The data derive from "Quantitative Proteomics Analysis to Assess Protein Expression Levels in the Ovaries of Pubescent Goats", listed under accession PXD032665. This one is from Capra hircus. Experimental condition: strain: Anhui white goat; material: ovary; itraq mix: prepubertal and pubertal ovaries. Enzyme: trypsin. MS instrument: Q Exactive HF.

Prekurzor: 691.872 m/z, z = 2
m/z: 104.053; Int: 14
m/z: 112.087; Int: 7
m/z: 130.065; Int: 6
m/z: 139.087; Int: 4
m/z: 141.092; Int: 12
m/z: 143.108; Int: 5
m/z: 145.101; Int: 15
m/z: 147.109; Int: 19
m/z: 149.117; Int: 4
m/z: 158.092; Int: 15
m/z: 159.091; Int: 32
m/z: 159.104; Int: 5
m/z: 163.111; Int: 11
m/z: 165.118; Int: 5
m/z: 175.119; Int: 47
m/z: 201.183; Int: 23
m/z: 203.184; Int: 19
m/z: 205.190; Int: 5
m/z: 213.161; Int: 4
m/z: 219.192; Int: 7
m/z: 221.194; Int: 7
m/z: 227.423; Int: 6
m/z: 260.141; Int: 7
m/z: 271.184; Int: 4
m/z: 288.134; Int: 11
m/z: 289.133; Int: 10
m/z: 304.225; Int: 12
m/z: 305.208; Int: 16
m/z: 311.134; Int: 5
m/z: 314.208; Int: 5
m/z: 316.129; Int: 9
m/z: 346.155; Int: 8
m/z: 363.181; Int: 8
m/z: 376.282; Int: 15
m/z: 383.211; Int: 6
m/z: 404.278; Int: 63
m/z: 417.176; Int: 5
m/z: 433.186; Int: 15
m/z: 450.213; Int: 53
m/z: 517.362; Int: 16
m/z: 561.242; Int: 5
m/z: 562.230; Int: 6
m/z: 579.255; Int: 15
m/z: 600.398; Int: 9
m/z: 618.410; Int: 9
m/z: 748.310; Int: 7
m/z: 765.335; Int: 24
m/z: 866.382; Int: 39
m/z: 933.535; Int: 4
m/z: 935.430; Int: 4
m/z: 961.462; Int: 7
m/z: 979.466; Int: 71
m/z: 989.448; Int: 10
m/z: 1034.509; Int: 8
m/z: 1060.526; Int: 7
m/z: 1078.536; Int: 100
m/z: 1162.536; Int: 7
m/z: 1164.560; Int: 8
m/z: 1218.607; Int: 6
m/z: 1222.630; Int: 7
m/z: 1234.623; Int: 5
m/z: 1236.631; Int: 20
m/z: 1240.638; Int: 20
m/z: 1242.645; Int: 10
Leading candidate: (itraq8)-VLTWESGMR, probability 99%
PTMs: an iTRAQ 8-plex tag on the N-terminus
Monoisotopic mass: 1381.7331 Da
Bonds covered: 7 of 8
Observed mass: 1381.729 Da
Order taken from the database: G7-M8
Peak labels:
m/z: 104.053; Int: 14 (M immonium)
m/z: 112.087; Int: 7 (R-NH3 immonium)
m/z: 130.065; Int: 6 (unknown)
m/z: 139.087; Int: 4 (unknown)
m/z: 141.092; Int: 12 (unknown)
m/z: 143.108; Int: 5 (unknown)
m/z: 145.101; Int: 15 (unknown)
m/z: 147.109; Int: 19 (unknown)
m/z: 149.117; Int: 4 (unknown)
m/z: 158.092; Int: 15 (y1-NH3)
m/z: 159.091; Int: 32 (W immonium)
m/z: 159.104; Int: 5 (unknown)
m/z: 163.111; Int: 11 (unknown)
m/z: 165.118; Int: 5 (unknown)
m/z: 175.119; Int: 47 (y1)
m/z: 201.183; Int: 23 (unknown)
m/z: 203.184; Int: 19 (unknown)
m/z: 205.190; Int: 5 (unknown)
m/z: 213.161; Int: 4 (unknown)
m/z: 219.192; Int: 7 (unknown)
m/z: 221.194; Int: 7 (unknown)
m/z: 227.423; Int: 6 (unknown)
m/z: 260.141; Int: 7 (int TW-CO)
m/z: 271.184; Int: 4 (unknown)
m/z: 288.134; Int: 11 (int TW)
m/z: 289.133; Int: 10 (y2-NH3)
m/z: 304.225; Int: 12 (unknown)
m/z: 305.208; Int: 16 (unknown)
m/z: 311.134; Int: 5 (unknown)
m/z: 314.208; Int: 5 (unknown)
m/z: 316.129; Int: 9 (int WE)
m/z: 346.155; Int: 8 (y3-NH3)
m/z: 363.181; Int: 8 (y3)
m/z: 376.282; Int: 15 (a1)
m/z: 383.211; Int: 6 (unknown)
m/z: 404.278; Int: 63 (b1)
m/z: 417.176; Int: 5 (int TWE)
m/z: 433.186; Int: 15 (y4-NH3)
m/z: 450.213; Int: 53 (y4)
m/z: 517.362; Int: 16 (b2)
m/z: 561.242; Int: 5 (y5-H2O)
m/z: 562.230; Int: 6 (y5-NH3)
m/z: 579.255; Int: 15 (y5)
m/z: 600.398; Int: 9 (b3-H2O)
m/z: 618.410; Int: 9 (b3)
m/z: 748.310; Int: 7 (y6-NH3)
m/z: 765.335; Int: 24 (y6)
m/z: 866.382; Int: 39 (y7)
m/z: 933.535; Int: 4 (b5)
m/z: 935.430; Int: 4 (unknown)
m/z: 961.462; Int: 7 (y8-H2O)
m/z: 979.466; Int: 71 (y8)
m/z: 989.448; Int: 10 (unknown)
m/z: 1034.509; Int: 8 (unknown)
m/z: 1060.526; Int: 7 (unknown)
m/z: 1078.536; Int: 100 (unknown)
m/z: 1162.536; Int: 7 (unknown)
m/z: 1164.560; Int: 8 (unknown)
m/z: 1218.607; Int: 6 (unknown)
m/z: 1222.630; Int: 7 (unknown)
m/z: 1234.623; Int: 5 (unknown)
m/z: 1236.631; Int: 20 (unknown)
m/z: 1240.638; Int: 20 (unknown)
m/z: 1242.645; Int: 10 (unknown)